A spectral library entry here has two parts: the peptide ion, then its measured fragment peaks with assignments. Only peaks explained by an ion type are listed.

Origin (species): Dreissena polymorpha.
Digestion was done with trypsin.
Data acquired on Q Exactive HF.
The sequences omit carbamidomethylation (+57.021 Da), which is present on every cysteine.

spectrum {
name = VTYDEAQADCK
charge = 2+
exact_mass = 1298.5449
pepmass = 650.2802
101.071 0.08 Imm-Q
102.055 0.06 Imm-E
129.102 0.64 y1-H2O
130.087 0.10 y1-NH3
133.043 0.06 Imm-C(cam)
136.076 1.00 Imm-Y
147.113 0.20 y1
173.128 0.76 a2
200.105 0.07 internal AQ
201.123 0.35 b2
245.077 0.08 internal DE
279.098 0.10 internal YD
289.134 0.07 y2-H2O
307.143 0.57 y2
408.141 0.07 internal YDE
422.170 0.23 y3
493.209 0.26 y4
604.241 0.08 y5-NH3
621.265 0.08 y5
692.307 0.30 y6
936.377 0.33 y8
1099.435 0.24 y9
}
Certainty: firm, 99%

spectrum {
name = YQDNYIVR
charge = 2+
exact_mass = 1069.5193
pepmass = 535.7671
84.045 0.04 Imm-Q-NH3
86.097 0.26 Imm-L/I
101.071 0.02 Imm-Q
136.076 1.00 Imm-Y
175.119 0.21 y1
274.188 0.09 y2
275.102 0.06 b2-NH3
292.128 0.06 b2
387.270 0.07 y3
393.139 0.05 internal DNY
550.335 0.06 y4
664.379 0.16 y5
779.404 0.39 y6
890.438 0.15 y7-NH3
907.454 0.09 y7
}
Certainty: firm, 99%